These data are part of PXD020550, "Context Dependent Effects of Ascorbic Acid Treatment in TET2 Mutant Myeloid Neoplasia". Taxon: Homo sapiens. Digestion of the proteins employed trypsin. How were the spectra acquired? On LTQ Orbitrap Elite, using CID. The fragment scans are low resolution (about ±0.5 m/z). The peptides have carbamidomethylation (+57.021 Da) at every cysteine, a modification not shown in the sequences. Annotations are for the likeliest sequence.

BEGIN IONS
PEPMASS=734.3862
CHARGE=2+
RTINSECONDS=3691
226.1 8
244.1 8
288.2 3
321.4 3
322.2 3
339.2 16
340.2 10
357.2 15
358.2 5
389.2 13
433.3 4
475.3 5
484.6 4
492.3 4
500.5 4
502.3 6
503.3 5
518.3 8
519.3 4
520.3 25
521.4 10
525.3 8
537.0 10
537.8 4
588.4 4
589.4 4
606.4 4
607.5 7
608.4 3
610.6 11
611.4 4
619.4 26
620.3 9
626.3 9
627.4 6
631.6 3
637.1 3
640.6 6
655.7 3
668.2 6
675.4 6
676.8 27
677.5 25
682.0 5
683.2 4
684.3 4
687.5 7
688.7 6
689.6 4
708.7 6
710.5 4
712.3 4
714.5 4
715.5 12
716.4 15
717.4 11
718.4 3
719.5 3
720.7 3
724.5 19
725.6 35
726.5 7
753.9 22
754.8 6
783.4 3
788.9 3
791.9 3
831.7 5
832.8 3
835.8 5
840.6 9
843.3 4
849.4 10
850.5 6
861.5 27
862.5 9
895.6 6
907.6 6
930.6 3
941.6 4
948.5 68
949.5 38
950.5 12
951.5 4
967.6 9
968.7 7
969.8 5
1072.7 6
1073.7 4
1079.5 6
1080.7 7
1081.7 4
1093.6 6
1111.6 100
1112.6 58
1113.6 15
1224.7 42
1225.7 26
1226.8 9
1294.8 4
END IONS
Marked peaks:
m/z 288.2: y2 +LR
m/z 389.2: y3 +T
m/z 518.3: y4 +E
m/z 619.4: y5 +T
m/z 861.5: y7 +EL
m/z 948.5: y8 +S
m/z 1111.6: y9 +Y
m/z 1224.7: y10 +L
m/z 244.1: b2 +DK
m/z 357.2: b3 +L
m/z 520.3: b4 +Y
m/z 607.5: b5 +S
m/z 849.4: b7 +EL
m/z 950.5: b8 +T
m/z 1079.5: b9 +E
m/z 714.5: y6-18
m/z 715.5: y6-17
m/z 930.6: y8-18
m/z 1093.6: y9-18
m/z 226.1: b2-18
m/z 339.2: b3-18
m/z 502.3: b4-18
m/z 492.3: a4
m/z 725.6: parent-18^2
m/z 358.2: b3+i
m/z 521.4: b4+i
m/z 608.4: b5+i
m/z 620.3: y5+i
m/z 850.5: b7+i
m/z 862.5: y7+i
m/z 949.5: y8+i
m/z 951.5: b8+i
m/z 1112.6: y9+i
m/z 1225.7: y10+i
ID: DKLYSELTETLR (99%)
Theoretical neutral mass: 1466.7617 Da
Explained intensity: 59%
Bond coverage: 8 of 11
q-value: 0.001
Protein match: Methylcytosine dioxygenase TET2 (TET2, Q6N021)
Species: Homo sapiens
Measured neutral mass: 1466.758 Da
Peptide ends: one end was not made by the enzyme
Residues the ladder does not order: D1-K2, E6-L7, L11-R12